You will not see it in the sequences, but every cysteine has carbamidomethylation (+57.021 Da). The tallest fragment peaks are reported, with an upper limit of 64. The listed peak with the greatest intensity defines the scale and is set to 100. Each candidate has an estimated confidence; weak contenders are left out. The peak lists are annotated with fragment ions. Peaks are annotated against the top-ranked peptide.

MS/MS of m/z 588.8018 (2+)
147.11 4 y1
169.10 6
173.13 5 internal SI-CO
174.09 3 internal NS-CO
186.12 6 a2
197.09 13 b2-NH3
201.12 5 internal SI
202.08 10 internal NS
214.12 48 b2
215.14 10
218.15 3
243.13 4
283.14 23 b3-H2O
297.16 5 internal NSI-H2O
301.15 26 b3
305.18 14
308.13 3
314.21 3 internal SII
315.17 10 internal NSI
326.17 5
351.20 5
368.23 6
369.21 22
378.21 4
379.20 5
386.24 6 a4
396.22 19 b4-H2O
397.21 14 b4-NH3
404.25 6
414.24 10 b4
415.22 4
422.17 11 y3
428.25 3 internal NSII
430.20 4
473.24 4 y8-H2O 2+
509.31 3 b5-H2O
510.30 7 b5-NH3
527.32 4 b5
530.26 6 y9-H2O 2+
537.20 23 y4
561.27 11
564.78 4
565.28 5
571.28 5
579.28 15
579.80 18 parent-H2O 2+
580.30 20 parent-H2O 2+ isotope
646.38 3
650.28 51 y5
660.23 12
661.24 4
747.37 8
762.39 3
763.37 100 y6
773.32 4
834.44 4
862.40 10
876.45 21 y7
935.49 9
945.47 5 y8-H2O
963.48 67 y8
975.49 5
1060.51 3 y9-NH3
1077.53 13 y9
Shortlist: {"VNSIIIDN(deam)CK": "firm, 99%"}
Modifications: deamidation on N8; Calculated monoisotopic mass: 1175.5856 Da; Mass error: +2.9 ppm; Intensity explained: 74%

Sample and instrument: Source species: Homo sapiens. Proteolysis was carried out with trypsin. Precursors were fragmented using HCD.